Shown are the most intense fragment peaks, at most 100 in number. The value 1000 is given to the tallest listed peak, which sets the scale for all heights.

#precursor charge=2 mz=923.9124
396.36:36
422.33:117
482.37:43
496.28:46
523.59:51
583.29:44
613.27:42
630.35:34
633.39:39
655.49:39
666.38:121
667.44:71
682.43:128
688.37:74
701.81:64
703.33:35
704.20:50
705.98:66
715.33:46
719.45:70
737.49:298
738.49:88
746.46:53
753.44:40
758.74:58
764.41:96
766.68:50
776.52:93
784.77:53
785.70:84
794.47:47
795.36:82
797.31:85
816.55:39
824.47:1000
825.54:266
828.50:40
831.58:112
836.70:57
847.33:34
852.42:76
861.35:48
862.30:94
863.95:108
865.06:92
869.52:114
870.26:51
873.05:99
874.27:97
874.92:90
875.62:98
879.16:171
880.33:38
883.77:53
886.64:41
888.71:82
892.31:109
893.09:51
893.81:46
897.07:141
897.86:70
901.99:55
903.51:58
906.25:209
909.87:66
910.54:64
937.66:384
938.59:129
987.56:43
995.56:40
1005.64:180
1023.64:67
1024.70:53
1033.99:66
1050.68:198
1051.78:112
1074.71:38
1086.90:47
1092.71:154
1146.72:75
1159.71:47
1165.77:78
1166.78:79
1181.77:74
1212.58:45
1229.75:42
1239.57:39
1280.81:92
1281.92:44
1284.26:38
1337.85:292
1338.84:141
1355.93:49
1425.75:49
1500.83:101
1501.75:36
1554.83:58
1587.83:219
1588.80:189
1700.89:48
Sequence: VC[+57.0215]SYGDDLLSADEFQK
P(correct): 0.99
PTMs: carbamidomethylation on C2
Formula: C79H119N19O30S
Precursor mass error: +0.6 ppm
Matched intensity: 53%
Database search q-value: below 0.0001
Order not fixed by the main ion series: V1-C2, D12-E13, F14-Q15
Ions assigned:
y3	422.33
a4	482.37
y5	666.38
b6	682.43
y6-H2O	719.45
y6	737.49
y6 M+1	738.49
y14-H2O 2+	785.70
y14 2+	794.47
b7	797.31
y7	824.47
y7 M+1	825.54
b8	910.54
y8	937.66
y8 M+1	938.59
a9	995.56
b9-H2O	1005.64
b9	1023.64
b9 M+1	1024.70
y9	1050.68
y9 M+1	1051.78
y10	1165.77
b11	1181.77
y11	1280.81
y11 M+1	1281.92
y12	1337.85
y12 M+1	1338.84
b13	1425.75
y13	1500.83
y13 M+1	1501.75
b14-H2O	1554.83
y14	1587.83
y14 M+1	1588.80
b15	1700.89

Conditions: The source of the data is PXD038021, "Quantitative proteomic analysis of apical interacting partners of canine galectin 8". Derived from Canis lupus familiaris. The sample: treatment: GST-galectin 8 pull-down; extract: apical biotinylation and two-step affinity purification. The protease used was trypsin. Instrument and fragmentation method: LTQ Orbitrap Elite, CID. Fragment tolerance: 0.5 m/z.